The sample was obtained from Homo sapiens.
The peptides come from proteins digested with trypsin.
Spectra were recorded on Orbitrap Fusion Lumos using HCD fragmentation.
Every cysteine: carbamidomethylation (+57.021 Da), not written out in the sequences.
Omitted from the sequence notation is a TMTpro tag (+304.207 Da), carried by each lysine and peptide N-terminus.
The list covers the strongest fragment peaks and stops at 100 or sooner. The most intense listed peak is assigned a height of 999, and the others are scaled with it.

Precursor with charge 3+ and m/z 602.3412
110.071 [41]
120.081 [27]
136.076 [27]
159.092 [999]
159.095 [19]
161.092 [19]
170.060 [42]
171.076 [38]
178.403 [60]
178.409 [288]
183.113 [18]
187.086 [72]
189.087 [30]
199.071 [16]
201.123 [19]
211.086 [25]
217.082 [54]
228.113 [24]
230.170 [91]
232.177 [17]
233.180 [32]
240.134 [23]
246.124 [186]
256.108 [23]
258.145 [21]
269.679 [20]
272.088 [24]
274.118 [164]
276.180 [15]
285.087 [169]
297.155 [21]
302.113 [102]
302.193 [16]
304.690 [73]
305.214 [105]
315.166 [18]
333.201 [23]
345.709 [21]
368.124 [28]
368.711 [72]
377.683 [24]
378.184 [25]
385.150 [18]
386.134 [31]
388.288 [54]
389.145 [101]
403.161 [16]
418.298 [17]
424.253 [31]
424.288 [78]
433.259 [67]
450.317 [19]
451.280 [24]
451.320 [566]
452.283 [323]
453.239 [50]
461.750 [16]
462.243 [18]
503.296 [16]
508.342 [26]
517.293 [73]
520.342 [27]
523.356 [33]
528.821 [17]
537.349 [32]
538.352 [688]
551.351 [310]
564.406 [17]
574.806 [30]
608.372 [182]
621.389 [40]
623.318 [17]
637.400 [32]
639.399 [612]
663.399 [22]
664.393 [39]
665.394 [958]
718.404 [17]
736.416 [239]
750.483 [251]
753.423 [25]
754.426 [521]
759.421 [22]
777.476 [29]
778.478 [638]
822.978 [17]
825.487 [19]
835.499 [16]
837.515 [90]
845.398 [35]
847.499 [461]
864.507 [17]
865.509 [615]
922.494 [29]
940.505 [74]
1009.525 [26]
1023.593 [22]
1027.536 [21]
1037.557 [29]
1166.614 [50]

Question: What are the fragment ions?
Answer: 451.320 (y1); 538.352 (y2); 269.679 (y2(2+)); 639.399 (y3); 754.426 (y4); 940.505 (y5); 1027.536 (y6); 452.283 (b1); 551.351 (b2); 608.372 (b3); 665.394 (b4); 778.478 (b5); 865.509 (b6); 1166.614 (b8); 520.342 (y2-18); 621.389 (y3-18); 736.416 (y4-18); 368.711 (y4-18(2+)); 922.494 (y5-18); 461.750 (y5-18(2+)); 462.243 (y5-17(2+)); 1009.525 (y6-18); 847.499 (b6-18); 424.288 (a1); 523.356 (a2); 637.400 (a4); 750.483 (a5); 837.515 (a6); 161.092 (internal TS-28); 171.076 (internal TS-18); 183.113 (internal LS-18); 189.087 (internal TS); 199.071 (internal DT-18); 201.123 (internal LS); 217.082 (internal DT); 240.134 (internal GLS-18); 246.124 (internal SW-28); 256.108 (internal SW-18); 258.145 (internal GLS); 274.118 (internal SW); 302.113 (internal WD); 315.166 (internal GGLS); 385.150 (internal WDT-18); 389.145 (internal SWD); 403.161 (internal WDT); 120.081 (F immonium); 159.092 (W immonium); 305.214 (cleaved tag)

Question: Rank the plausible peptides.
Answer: FVGGLSWDTSK (99%)

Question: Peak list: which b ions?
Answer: b1, b2, b3, b4, b5, b6 and b8.

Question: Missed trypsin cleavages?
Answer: No.